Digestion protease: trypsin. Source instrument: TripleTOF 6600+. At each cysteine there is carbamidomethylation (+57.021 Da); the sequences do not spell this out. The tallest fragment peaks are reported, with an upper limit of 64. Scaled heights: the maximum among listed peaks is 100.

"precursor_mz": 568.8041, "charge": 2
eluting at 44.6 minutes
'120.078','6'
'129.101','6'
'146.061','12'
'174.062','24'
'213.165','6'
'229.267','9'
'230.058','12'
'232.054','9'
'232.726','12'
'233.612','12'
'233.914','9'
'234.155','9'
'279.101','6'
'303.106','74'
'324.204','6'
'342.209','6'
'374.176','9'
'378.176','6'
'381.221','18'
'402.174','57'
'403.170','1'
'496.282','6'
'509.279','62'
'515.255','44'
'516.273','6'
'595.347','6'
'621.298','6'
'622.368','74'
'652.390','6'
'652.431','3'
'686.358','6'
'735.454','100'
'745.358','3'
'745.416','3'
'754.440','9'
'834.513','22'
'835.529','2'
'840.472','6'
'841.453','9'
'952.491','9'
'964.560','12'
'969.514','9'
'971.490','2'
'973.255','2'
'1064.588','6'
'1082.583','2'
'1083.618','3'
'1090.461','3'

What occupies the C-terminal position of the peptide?
That is lysine (K).

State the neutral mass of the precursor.
1135.594 Da, where the mass equals 2 times (m/z − 1.00728).

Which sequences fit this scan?
* (+42.01)-MEVIIGAFSK	confident

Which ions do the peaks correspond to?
{"120.08": "F immonium", "146.06": "a1", "174.06": "b1", "213.17": "int. VI", "303.11": "b2", "342.21": "int. EVI", "374.18": "a3", "381.22": "y3", "402.17": "b3", "509.28": "y5", "515.26": "b4", "622.37": "y6", "735.45": "y7", "834.51": "y8"}

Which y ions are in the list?
y3, y5, y6, y7 and y8.

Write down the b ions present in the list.
b1, b2, b3 and b4.

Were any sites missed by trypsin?
Count: 0.

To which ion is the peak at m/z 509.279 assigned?
The ion at m/z 509.279 is y5, corresponding to the last 5 residues (GAFSK), charge 1+.